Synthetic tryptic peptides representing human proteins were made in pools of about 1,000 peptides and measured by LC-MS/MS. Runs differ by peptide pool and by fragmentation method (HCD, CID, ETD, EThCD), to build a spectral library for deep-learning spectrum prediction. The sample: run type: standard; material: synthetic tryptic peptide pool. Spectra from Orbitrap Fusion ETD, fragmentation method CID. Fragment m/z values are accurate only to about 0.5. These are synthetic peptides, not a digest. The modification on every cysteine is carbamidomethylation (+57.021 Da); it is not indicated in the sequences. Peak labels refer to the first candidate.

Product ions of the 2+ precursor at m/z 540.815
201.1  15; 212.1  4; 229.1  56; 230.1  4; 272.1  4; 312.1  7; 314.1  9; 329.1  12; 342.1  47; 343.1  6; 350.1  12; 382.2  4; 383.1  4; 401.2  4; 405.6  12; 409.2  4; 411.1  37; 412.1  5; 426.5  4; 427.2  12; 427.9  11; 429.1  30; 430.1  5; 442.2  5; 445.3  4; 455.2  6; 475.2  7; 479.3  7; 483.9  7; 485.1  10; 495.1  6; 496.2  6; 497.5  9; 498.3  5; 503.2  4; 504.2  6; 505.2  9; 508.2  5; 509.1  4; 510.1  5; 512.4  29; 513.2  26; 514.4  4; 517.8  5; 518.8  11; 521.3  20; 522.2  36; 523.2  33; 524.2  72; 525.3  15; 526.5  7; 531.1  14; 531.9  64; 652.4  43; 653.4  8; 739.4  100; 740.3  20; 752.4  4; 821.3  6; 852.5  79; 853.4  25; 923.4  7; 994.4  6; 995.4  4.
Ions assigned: 201.1 -> a2, 229.1 -> b2, 272.1 -> y2, 312.1 -> y3-NH3, 314.1 -> a3, 329.1 -> y3, 342.1 -> b3, 401.2 -> a4, 411.1 -> b4-H2O, 427.2 -> y8 2+, 429.1 -> b4, 430.1 -> b4 isotope, 442.2 -> y4, 522.2 -> y5-NH3, 524.2 -> b5-H2O, 525.3 -> b5-H2O isotope, 531.9 -> p-H2O 2+, 652.4 -> y6, 653.4 -> y6 isotope, 739.4 -> y7, 740.3 -> y7 isotope, 752.4 -> b7, 852.5 -> y8, 853.4 -> y8 isotope, 923.4 -> y9
Top candidate: [Delta:H(2)C(2)]-MALSLPLGPR (prob. 85%)
Share of listed intensity explained: 68% | Backbone bonds with an ion: 7 of 9 | Measured neutral mass: 1079.615 Da